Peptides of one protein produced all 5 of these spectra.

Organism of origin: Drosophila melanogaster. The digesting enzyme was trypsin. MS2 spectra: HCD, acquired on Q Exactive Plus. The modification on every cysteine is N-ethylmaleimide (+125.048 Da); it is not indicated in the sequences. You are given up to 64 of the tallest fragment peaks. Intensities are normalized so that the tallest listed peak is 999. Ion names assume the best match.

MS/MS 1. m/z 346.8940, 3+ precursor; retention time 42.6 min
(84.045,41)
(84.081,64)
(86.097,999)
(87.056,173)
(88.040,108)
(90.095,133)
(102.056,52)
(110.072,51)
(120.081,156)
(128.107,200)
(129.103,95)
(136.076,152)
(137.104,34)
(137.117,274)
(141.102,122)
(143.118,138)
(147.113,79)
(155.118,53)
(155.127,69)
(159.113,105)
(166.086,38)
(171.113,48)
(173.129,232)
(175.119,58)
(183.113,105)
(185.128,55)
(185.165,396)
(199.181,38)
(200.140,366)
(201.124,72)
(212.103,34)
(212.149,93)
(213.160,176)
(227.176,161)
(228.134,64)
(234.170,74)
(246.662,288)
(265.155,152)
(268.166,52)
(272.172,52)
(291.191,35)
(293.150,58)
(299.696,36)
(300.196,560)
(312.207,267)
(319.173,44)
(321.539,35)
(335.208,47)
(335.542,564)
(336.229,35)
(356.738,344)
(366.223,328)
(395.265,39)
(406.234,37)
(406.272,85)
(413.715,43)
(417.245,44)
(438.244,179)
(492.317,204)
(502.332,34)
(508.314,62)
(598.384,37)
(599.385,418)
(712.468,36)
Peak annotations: 86.097 Imm-L/I, 87.056 a1, 137.117 y1-H2O, 155.127 y1, 200.140 a2, 228.134 b2, 300.196 y5++, 356.738 y6++, 366.223 y3, 406.272 y7++, 502.332 y4, 599.385 y5, 712.468 y6
Proposed peptide: NLVIPK[Label:13C(6)15N(2)]PNK[Label:13C(6)15N(2)], very high, 99%

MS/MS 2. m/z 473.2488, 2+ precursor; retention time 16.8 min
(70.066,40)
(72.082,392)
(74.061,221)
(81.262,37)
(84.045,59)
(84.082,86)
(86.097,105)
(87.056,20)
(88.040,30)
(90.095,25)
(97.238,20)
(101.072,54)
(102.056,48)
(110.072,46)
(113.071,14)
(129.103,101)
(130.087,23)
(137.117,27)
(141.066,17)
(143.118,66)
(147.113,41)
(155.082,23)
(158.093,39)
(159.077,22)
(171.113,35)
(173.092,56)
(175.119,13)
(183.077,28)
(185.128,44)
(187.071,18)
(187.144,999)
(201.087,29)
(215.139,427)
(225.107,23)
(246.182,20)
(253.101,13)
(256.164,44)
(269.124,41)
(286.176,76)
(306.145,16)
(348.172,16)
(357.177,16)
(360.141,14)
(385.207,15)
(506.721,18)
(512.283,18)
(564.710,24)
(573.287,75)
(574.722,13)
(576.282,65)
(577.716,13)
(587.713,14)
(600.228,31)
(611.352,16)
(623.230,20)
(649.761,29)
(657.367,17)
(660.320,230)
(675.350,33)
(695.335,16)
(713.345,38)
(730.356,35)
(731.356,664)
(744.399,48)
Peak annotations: 74.061 a1, 84.045 Imm-E-H2O, 86.097 Imm-L/I, 102.056 Imm-E, 141.066 internal AS-H2O, 159.077 internal AS, 173.092 internal EA-CO, 183.077 internal EA-H2O, 185.128 y1, 187.144 a2, 201.087 internal EA, 215.139 b2, 256.164 y2, 286.176 b3, 357.177 y7-H2O++, 385.207 y3, 573.287 y5, 660.320 y6, 713.345 y7-H2O, 731.356 y7
Proposed peptide: TLASTSEAR[Label:13C(6)15N(4)], very high, 99%

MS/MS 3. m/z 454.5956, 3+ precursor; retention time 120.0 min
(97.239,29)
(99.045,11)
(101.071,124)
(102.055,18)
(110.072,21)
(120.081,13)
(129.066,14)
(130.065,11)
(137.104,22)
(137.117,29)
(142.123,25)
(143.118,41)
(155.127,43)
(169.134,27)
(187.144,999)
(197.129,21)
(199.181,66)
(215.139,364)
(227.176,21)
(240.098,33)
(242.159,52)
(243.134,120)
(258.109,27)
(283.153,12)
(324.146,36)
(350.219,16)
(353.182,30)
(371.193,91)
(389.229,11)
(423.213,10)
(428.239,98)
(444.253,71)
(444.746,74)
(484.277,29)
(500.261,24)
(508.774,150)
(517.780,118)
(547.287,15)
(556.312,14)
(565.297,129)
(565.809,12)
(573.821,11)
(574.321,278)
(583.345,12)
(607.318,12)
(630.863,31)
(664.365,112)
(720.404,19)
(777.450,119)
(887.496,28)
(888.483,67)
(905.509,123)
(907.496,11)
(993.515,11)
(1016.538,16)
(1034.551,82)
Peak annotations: 101.071 Imm-Q, 102.055 Imm-E, 110.072 Imm-H, 137.117 y1-H2O, 155.127 y1, 187.144 a2, 197.129 b2-H2O, 199.181 internal LI-CO, 215.139 b2, 227.176 internal LI, 240.098 internal EQ-H2O, 242.159 y2, 243.134 internal IE, 258.109 internal EQ, 283.153 y4++, 324.146 internal HW, 350.219 internal LVH, 353.182 internal IEQ-H2O, 371.193 internal IEQ, 389.229 y6++, 423.213 internal VHW, 428.239 y3, 444.253 y7-H2O++, 444.746 y7-NH3++, 484.277 internal LIEQ, 508.774 y8-H2O++, 517.780 y8++, 547.287 y4-H2O, 565.297 y4, 565.809 y9-NH3++, 574.321 y9++, 630.863 y10++, 664.365 y5, 777.450 y6, 887.496 y7-H2O, 888.483 y7-NH3, 905.509 y7, 1016.538 y8-H2O, 1034.551 y8
Proposed peptide: TLIEQLVHWSK[Label:13C(6)15N(2)], very high, 99%

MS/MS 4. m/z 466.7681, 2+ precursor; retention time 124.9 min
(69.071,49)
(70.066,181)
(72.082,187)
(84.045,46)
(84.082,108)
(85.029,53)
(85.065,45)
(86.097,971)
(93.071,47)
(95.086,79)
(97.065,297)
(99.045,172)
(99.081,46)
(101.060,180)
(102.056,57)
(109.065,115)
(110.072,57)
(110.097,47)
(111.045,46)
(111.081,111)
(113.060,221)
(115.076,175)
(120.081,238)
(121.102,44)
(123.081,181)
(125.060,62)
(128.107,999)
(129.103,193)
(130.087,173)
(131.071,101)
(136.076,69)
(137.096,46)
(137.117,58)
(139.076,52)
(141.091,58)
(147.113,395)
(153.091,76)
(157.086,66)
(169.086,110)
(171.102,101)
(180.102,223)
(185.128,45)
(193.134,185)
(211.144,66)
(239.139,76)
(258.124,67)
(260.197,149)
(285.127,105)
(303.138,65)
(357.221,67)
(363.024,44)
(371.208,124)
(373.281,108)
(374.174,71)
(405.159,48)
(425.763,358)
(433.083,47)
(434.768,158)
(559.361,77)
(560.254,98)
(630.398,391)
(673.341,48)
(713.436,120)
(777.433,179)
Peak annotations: 84.082 Imm-K-NH3, 86.097 Imm-L/I, 128.107 a1, 129.103 y1-H2O, 130.087 y1-NH3, 147.113 y1, 239.139 b2-CH4SO, 258.124 internal AW, 260.197 y2, 285.127 b2-H2O, 303.138 b2, 371.208 internal AWL, 373.281 y3, 374.174 b3, 405.159 internal M[Oxidation]AW, 434.768 parent-CH4SO++, 559.361 y4, 560.254 b4, 630.398 y5, 673.341 b5, 713.436 y6-CH4SO, 777.433 y6
Proposed peptide: [Acetyl]-LM[Oxidation]AWLIK, high, 85%

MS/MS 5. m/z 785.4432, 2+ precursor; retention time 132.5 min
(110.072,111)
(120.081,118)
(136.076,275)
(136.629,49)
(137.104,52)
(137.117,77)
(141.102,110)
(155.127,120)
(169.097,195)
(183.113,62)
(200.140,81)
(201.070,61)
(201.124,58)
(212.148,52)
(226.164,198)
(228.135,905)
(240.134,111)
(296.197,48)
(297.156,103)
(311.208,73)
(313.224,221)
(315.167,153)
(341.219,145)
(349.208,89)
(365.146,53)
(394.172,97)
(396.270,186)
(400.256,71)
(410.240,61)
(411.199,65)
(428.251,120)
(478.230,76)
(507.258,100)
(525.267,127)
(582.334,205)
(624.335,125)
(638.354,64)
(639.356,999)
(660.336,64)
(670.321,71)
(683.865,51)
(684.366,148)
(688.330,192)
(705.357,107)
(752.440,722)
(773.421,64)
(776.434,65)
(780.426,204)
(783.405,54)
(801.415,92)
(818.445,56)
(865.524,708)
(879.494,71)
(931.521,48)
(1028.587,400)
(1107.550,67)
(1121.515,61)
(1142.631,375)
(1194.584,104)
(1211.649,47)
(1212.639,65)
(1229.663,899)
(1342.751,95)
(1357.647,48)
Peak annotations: 136.076 Imm-Y, 137.117 y1-H2O, 155.127 y1, 183.113 internal LS-H2O, 200.140 a3, 201.124 internal LS, 226.164 y2, 228.135 b3, 297.156 internal LSN-H2O, 313.224 a4, 315.167 internal LSN, 341.219 b4, 365.146 internal SNY, 396.270 y4, 400.256 a5, 410.240 b5-H2O, 428.251 b5, 478.230 internal LSNY, 525.267 b6-NH3, 582.334 y6, 639.356 y7, 688.330 b7-NH3, 705.357 b7, 752.440 y8, 776.434 parent-H2O++, 801.415 b8-NH3, 818.445 b8, 865.524 y9, 931.521 b9, 1028.587 y10, 1142.631 y11, 1211.649 y12-H2O, 1212.639 y12-NH3, 1229.663 y12, 1342.751 y13
Proposed peptide: GGLLSNYLLGGEGLAK[Label:13C(6)15N(2)], very high, 99%

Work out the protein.
GTPase-GDP dissociation stimulator vimar (vimar, A1Z6S7).

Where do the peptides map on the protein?
GGLLSNYLLGGEGLAK (159-174), TLASTSEAR (281-289), NLVIPKPNK (388-396), TLIEQLVHWSK (446-456), LMAWLIK (470-476).

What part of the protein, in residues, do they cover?
Coverage 8% (52/635 residues).